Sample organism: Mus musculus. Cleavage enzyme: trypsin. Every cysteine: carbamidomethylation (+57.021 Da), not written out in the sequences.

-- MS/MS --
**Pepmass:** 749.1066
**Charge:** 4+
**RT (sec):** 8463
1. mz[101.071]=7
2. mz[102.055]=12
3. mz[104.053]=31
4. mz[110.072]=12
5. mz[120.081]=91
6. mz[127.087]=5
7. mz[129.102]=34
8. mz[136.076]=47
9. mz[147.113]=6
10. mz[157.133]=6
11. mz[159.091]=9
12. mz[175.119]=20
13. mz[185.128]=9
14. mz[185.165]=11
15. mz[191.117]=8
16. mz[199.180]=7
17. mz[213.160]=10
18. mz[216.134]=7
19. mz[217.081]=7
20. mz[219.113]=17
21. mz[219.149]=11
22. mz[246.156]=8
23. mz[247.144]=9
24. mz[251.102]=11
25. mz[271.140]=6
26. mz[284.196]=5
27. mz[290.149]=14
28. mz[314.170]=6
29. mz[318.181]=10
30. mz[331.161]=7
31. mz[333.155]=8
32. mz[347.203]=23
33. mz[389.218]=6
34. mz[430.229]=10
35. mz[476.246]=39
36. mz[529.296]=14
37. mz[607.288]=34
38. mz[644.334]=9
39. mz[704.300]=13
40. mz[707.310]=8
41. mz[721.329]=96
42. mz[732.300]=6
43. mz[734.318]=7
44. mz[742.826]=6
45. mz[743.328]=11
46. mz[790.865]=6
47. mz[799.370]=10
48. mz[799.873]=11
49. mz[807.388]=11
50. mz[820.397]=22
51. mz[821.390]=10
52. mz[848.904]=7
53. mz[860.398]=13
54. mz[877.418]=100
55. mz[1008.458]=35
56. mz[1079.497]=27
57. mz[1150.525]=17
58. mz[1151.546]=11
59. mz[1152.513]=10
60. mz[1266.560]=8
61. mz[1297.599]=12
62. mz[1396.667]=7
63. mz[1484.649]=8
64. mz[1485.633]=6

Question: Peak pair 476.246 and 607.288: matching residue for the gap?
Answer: For a gap of 131.042, the match is methionine (M), with residue mass 131.040.

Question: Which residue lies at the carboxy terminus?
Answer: R (arginine).

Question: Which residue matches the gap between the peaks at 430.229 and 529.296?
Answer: Taking the difference yields 99.067, in agreement with valine (V), residue mass 99.068.

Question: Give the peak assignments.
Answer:
175.119  y1
246.156  y2
347.203  y3
476.246  y4
607.288  y5
721.329  y6
820.397  y7
877.418  y8
1008.458  y9
1079.497  y10
1150.525  y11
1297.599  y12
1396.667  y13
216.134  b2
331.161  b3
430.229  b4
529.296  b5
807.388  b7
1152.513  b10
707.310  b12++
1484.649  b13
742.826  b13++
799.370  b14++
848.904  b15++
704.300  y6-NH3
860.398  y8-NH3
734.318  b13-NH3++
790.865  b14-NH3++
157.133  internal AI-CO
185.128  internal AI
185.165  internal IV-CO
191.117  internal FA-CO
213.160  internal IV
217.081  internal SE
219.113  internal FA
219.149  internal VF-CO
247.144  internal VF
251.102  internal YS
271.140  internal GVN
284.196  internal AIV
290.149  internal FAA
314.170  internal DVV
318.181  internal VFA
333.155  internal NFA
389.218  internal VFAA
102.055  immonium E
104.053  immonium M
120.081  immonium F
136.076  immonium Y
799.873  b14++ M+1

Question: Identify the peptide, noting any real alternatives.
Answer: SKDVVDYSEENFAIVFAAMGVNMETAR, probability 99%

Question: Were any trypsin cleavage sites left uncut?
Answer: 1, after K2.

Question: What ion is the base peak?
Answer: For m/z 877.418, the assignment is y8: the last 8 residues (GVNMETAR), charge 1+.

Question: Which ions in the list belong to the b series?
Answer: b2, b3, b4, b5, b7, b10, b12, b13, b14 and b15.